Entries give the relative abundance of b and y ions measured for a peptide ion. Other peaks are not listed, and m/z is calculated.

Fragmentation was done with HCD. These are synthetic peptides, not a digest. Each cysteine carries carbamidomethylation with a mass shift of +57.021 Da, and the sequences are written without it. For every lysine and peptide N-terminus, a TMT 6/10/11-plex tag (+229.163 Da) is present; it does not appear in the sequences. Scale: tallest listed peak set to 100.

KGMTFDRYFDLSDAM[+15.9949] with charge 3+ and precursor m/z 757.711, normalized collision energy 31
{166.053, 100} y1
{237.090, 36} y2
{294.218, 8} b1++
{352.117, 6} y3
{388.249, 8} b3++
{438.772, 6} b4++
{439.149, 6} y4
{512.307, 3} b5++
{569.820, 31} b6++
{587.428, 3} b1
{647.871, 6} b7++
{802.937, 6} b9++
{860.450, 44} b10++
{916.992, 11} b11++
{960.508, 17} b12++
{1018.022, 81} b13++
{1053.540, 36} b14++
{1138.633, 3} b6

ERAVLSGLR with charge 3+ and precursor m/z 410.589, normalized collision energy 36
{175.119, 85} y1
{216.632, 2} y4++
{258.161, 49} b2++
{273.174, 2} y5++
{288.203, 4} y2
{293.679, 11} b3++
{343.213, 10} b4++
{345.224, 23} y3
{358.227, 4} y7++
{359.213, 14} b1
{399.755, 10} b5++
{432.257, 100} y4
{436.277, 16} y8++
{443.271, 22} b6++
{471.782, 82} b7++
{528.324, 25} b8++
{545.341, 74} y5
{586.351, 2} b3
{644.409, 23} y6
{685.419, 4} b4
{715.446, 26} y7
{798.503, 2} b5
{885.536, 2} b6
{942.557, 17} b7

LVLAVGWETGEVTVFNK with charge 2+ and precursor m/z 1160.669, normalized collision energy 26
{343.254, 42} b1
{376.276, 33} y1
{442.323, 58} b2
{490.319, 25} y2
{555.407, 58} b3
{626.444, 100} b4
{637.387, 50} y3
{725.512, 100} b5
{736.456, 17} y4
{782.534, 42} b6
{837.503, 33} y5
{936.572, 17} y6
{968.613, 42} b7
{1065.614, 8} y7
{1097.656, 33} b8
{1122.636, 25} y8
{1198.703, 17} b9
{1223.683, 33} y9
{1352.726, 33} y10
{1384.767, 17} b11
{1483.836, 8} b12
{1538.805, 17} y11
{1595.827, 67} y12
{1694.895, 25} y13
{1765.932, 17} y14
{1879.016, 8} y15

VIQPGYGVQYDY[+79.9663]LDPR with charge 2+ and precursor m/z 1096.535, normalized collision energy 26
{175.119, 2} y1
{272.172, 100} y2
{329.239, 5} b1
{442.323, 6} b2
{570.381, 15} b3
{743.312, 2} y5
{887.519, 2} b6
{1043.609, 2} b8
{1171.667, 1} b9
{1449.758, 2} b11
{1622.689, 4} y13
{1920.898, 16} b14

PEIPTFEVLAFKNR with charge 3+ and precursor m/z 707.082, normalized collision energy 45
{175.119, 17} y1
{289.162, 4} y2
{327.223, 1} b1
{432.766, 3} y5++
{456.266, 100} b2
{489.308, 3} y6++
{538.843, 3} y7++
{569.350, 64} b3
{646.420, 4} y3
{666.402, 4} b4
{676.898, 1} y9++
{727.422, 1} y10++
{767.450, 24} b5
{775.948, 4} y11++
{793.488, 7} y4
{864.525, 16} y5
{914.518, 9} b6
{977.609, 15} y6
{1043.561, 17} b7
{1076.678, 11} y7
{1142.630, 3} b8
{1205.720, 7} y8
{1255.714, 2} b9
{1352.789, 5} y9
{1453.836, 4} y10
{1550.889, 17} y11

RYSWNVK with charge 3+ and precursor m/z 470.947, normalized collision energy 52
{193.639, 45} b1++
{275.171, 11} b2++
{318.687, 12} b3++
{376.276, 100} y1
{386.271, 23} b1
{411.727, 4} b4++
{468.748, 6} b5++
{475.344, 20} y2
{549.335, 4} b2
{636.367, 6} b3
{822.446, 3} b4
{936.489, 4} b5

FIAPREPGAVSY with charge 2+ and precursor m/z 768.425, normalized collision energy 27
{182.081, 10} y1
{269.113, 34} y2
{377.239, 59} b1
{472.282, 32} b6++
{490.323, 49} b2
{561.360, 57} b3
{584.837, 18} b9++
{593.293, 32} y6
{634.372, 88} b10++
{677.888, 100} b11++
{814.514, 8} b5
{943.556, 32} b6
{975.489, 88} y9
{1046.526, 83} y10
{1159.611, 97} y11
{1168.668, 13} b9
{1267.736, 28} b10

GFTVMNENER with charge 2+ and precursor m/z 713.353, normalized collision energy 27
{175.119, 100} y1
{287.192, 35} b1
{304.162, 6} y2
{418.204, 51} y3
{434.260, 34} b2
{496.727, 4} y8++
{535.308, 35} b3
{547.247, 7} y4
{634.376, 71} b4
{661.290, 16} y5
{765.417, 57} b5
{792.331, 32} y6
{879.460, 40} b6
{891.399, 25} y7
{992.447, 43} y8
{1008.502, 70} b7
{1122.545, 24} b8
{1139.515, 27} y9
{1251.588, 69} b9

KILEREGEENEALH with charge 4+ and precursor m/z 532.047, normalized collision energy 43
{156.077, 100} y1
{269.161, 6} y2
{294.218, 4} b1++
{340.198, 1} y3
{350.760, 4} b2++
{366.918, 1} b5+++
{407.302, 4} b3++
{428.940, 1} b7+++
{471.823, 4} b4++
{471.954, 5} b8+++
{514.968, 10} b9+++
{549.874, 1} b5++
{552.982, 22} b10+++
{587.428, 2} b1
{595.996, 12} b11+++
{619.675, 2} b12+++
{707.427, 3} b8++
{771.948, 6} b9++
{828.970, 11} b10++
{893.491, 7} b11++

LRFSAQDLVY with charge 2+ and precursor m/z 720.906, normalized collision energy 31
{182.081, 3} y1
{281.150, 4} y2
{466.779, 3} b6++
{524.293, 100} b7++
{580.835, 62} b8++
{630.369, 46} b9++
{932.552, 2} b6
{1047.578, 20} b7
{1160.662, 14} b8
{1259.731, 3} b9

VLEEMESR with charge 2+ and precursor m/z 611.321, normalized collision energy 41
{175.119, 72} y1
{262.151, 89} y2
{329.239, 62} b1
{391.194, 6} y3
{442.323, 28} b2
{522.234, 36} y4
{571.365, 55} b3
{651.277, 23} y5
{700.408, 100} b4
{780.319, 12} y6
{831.448, 26} b5
{893.403, 38} y7
{960.491, 16} b6

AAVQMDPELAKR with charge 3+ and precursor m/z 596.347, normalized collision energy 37
{175.119, 5} y1
{301.207, 4} b1
{358.753, 9} y4++
{372.244, 7} b2
{471.313, 11} b3
{471.800, 100} y6++
{599.371, 7} b4
{708.398, 1} y10++
{730.412, 2} b5
{743.916, 2} y11++
{806.960, 2} b11++
{845.439, 35} b6
{942.593, 4} y6
{1071.534, 1} b8

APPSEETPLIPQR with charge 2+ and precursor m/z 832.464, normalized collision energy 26
{175.119, 5} y1
{301.207, 75} b1
{398.260, 5} b2
{400.230, 16} y3
{513.314, 2} y4
{633.838, 3} y11++
{682.364, 100} y12++
{711.387, 3} b5
{723.451, 6} y6
{824.499, 10} y7
{840.430, 7} b6
{941.478, 4} b7
{953.541, 4} y8
{1151.615, 4} b9
{1169.616, 2} y10
{1264.699, 13} b10
{1266.669, 8} y11
{1363.722, 52} y12
{1489.810, 2} b12